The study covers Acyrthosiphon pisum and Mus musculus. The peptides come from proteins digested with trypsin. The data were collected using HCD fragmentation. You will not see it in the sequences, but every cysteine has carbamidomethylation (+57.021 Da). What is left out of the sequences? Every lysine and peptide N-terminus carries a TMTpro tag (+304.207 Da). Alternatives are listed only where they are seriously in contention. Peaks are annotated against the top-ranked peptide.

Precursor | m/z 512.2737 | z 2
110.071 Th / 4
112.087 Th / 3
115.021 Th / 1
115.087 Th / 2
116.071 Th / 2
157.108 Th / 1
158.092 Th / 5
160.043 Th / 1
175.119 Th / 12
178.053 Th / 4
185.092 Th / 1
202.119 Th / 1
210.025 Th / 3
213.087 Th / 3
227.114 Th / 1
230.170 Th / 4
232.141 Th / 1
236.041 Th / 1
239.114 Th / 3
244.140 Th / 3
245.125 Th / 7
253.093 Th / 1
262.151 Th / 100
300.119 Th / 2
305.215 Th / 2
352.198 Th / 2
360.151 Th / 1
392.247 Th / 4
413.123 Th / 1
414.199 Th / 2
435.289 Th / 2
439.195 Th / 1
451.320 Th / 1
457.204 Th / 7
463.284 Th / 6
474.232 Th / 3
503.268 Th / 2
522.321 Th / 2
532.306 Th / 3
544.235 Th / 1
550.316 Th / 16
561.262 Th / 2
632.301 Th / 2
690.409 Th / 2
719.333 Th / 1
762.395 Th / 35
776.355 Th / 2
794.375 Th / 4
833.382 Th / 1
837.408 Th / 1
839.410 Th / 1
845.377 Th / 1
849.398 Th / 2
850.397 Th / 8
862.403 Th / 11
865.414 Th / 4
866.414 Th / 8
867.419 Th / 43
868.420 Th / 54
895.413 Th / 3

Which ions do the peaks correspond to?
175.12 [y1 +R] | 262.15 [y2 +S] | 474.23 [y4 +PD] | 561.26 [y5 +S] | 632.30 [y6 +A] | 392.25 [b1 +S] | 463.28 [b2 +A] | 550.32 [b3 +S] | 762.40 [b5 +PD] | 157.11 [y1-H2O] | 158.09 [y1-NH3] | 244.14 [y2-H2O] | 245.13 [y2-NH3] | 360.15 [y3-NH3] | 457.20 [y4-NH3] | 544.24 [y5-NH3] | 532.31 [b3-H2O] | 435.29 [a2] | 522.32 [a3] | 503.27 [prec-H2O(2+)] | 185.09 [int SP] | 213.09 [int PD] | 300.12 [int SPD] | 112.09 [R-NH3 immonium] | 305.22 [intact tag]

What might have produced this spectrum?
SASPDSR
Reliability: 0.95

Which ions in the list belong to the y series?
y1, y2, y4, y5 and y6.

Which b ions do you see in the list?
b1, b2, b3 and b5.